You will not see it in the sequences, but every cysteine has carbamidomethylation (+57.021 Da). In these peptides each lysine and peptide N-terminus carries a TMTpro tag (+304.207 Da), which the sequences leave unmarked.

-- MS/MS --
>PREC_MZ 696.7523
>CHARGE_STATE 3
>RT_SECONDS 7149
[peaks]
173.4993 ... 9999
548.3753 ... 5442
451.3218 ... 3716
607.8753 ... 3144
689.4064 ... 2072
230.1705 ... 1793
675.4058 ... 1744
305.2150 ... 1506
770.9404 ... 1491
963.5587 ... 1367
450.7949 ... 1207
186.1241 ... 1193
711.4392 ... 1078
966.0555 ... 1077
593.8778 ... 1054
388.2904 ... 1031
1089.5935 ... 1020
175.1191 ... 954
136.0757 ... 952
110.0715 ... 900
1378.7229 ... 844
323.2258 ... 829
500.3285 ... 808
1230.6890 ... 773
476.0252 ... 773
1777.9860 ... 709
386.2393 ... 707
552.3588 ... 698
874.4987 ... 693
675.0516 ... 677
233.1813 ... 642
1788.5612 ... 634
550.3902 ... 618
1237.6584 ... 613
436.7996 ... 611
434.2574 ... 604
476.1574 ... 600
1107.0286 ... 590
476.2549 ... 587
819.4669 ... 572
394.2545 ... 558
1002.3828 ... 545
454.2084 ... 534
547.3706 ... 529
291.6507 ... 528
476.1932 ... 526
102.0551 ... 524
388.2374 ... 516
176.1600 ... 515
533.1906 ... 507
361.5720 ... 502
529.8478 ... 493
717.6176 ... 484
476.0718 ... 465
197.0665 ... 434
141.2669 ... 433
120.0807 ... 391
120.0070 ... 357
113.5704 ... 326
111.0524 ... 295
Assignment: KYVSQYYPK (very strong, 99%)
Modified residues: only the fixed ones | Molecular formula: C81[13C]21H157N15[15N]6O24 | Theoretical neutral mass: 2087.2237 Da | Precursor mass error: +5.4 ppm | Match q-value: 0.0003 | Observed mass: 2087.235 Da | Residues the ladder does not order: K1-Y2, S4-Q5
Matched peaks: 136.0757 (imm Y); 305.2150 (whole tag); 450.7949 (b2++); 451.3218 (y1); 500.3285 (b3++); 548.3753 (y2); 607.8753 (b5++); 689.4064 (b6++); 711.4392 (y3); 770.9404 (b7++); 819.4669 (b8++); 874.4987 (y4); 1089.5935 (y6)

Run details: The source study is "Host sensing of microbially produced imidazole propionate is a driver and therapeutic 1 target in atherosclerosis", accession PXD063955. Sample source (organism): Mus musculus. Enzyme: trypsin. Acquired on Orbitrap Fusion with HCD.